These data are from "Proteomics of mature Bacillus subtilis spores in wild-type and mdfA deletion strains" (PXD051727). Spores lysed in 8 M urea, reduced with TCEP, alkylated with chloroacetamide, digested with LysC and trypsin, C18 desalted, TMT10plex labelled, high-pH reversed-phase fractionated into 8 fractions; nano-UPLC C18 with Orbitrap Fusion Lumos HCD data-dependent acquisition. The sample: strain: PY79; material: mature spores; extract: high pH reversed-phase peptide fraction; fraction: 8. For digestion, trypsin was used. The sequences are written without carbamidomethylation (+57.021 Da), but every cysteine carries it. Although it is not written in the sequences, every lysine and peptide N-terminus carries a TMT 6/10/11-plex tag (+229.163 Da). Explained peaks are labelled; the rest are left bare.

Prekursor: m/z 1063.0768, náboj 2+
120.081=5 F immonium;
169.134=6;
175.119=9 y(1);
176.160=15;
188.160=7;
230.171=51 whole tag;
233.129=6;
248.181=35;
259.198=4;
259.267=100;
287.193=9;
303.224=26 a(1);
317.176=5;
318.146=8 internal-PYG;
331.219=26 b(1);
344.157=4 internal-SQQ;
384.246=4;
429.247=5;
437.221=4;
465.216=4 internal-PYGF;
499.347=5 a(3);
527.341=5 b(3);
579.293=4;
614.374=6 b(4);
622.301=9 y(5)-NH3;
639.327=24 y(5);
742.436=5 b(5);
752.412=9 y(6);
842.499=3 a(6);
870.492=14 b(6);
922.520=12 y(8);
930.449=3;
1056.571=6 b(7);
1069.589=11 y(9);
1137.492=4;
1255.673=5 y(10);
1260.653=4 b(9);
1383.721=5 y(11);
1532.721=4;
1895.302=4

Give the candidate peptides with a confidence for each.
TPVSQQWFGILPYGFR (prob. 99%)

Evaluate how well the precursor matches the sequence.
m/z calculated: 1063.0752. Resulting error: +1.5 ppm.

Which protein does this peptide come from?
Uncharacterized protein YqzE (yqzE, O32020), residues 37 to 52.